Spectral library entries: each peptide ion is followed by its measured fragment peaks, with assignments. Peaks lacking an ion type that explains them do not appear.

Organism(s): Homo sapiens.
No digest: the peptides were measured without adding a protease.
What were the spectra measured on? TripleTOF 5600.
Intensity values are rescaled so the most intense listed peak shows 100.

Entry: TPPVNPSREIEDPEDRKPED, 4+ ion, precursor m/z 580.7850
171.113, 20 "a2+"; 199.108, 14 "b2+"; 311.173, 9 "int(PVN)"
342.126, 4 "y3-H2O+"; 360.137, 7 "y3+"; 380.187, 5 "y6++"
626.329, 11 "y5-H2O+"; 644.337, 13 "y5+"; 668.338, 5 "b12++"
759.355, 9 "y6+"; 888.398, 5 "y7+"; 906.423, 14 "y15++"
963.430, 5 "y16++"; 967.475, 4 "y8-H2O+"; 985.464, 100 "y8+"
1100.489, 4 "y9+"; 1335.642, 7 "b12+"; 1793.857, 4 "y15-H2O+"
1811.811, 9 "y15+"; 2104.049, 3 "y18-H2O+"; 2219.114, 3 "y19+"
Match probability: 0.99